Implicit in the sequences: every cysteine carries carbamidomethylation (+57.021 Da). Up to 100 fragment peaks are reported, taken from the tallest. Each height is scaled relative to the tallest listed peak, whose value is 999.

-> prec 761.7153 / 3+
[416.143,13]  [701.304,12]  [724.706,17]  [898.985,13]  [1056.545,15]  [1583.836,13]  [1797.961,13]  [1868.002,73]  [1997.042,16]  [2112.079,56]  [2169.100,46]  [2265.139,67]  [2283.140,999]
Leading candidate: GGGDEAK[+86.0368]LLVVDKETDEFFK
Posterior probability: 40%
Close rivals: none of these (prob. 60%)
Peaks accounted for:
898.985,y14++
1868.002,y15
1997.042,y16
2112.079,y17
1056.545,y17++
2169.100,y18
416.143,b5
701.304,b7
2283.140,parent

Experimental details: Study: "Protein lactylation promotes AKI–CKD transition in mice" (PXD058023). Sample source (organism): Mus musculus. Sample conditions: material: kidney. The protein sample was treated with trypsin for digestion. Mass spectrometer used: timsTOF Pro. Charge deconvolution was applied to those fragments whose charge was readable.